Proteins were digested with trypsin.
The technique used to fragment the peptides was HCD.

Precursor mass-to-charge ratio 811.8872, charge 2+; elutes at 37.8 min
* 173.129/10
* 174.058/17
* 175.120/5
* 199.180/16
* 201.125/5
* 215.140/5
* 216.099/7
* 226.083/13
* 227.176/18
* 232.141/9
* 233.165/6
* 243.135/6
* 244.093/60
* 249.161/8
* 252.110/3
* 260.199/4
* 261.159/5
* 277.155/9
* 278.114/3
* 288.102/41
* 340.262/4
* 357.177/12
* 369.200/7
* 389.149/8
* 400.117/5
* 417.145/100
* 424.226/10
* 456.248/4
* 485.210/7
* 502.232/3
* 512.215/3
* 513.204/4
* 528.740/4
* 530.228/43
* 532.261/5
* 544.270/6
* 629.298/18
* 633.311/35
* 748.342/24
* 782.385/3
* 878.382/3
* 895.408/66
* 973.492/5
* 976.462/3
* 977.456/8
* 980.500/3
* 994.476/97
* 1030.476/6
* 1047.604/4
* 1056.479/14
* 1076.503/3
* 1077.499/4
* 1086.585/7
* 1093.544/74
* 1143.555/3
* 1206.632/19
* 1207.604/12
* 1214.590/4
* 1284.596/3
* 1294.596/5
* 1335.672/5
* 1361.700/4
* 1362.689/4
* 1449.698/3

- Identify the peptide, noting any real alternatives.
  {"[+42.0106]-MNELVVFDTYHGR": "99%"}

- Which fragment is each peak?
  417.145 b3
994.476 y8
1093.544 y9
895.408 y7
244.093 int. NE
530.228 b4
288.102 b2
633.311 y5
748.342 y6
1206.632 y10
629.298 b5
174.058 b1
226.083 int. NE-H2O
357.177 int. NEL
232.141 y2
389.149 a3
977.456 y8-NH3
369.200 y3
216.099 int. NE-CO
243.135 int. EL
532.261 y4
215.140 int. EL-CO
175.120 y1
1335.672 y11
400.117 b3-NH3
513.204 b4-NH3
456.248 int. NELV
878.382 y7-NH3
976.462 y8-H2O
512.215 b4-H2O
502.232 a4

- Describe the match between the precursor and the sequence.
  theoretical_mz=811.8852; error=+2.4 ppm.

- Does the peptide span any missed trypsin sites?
  The peptide contains none.

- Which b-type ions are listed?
  b1, b2, b3, b4 and b5.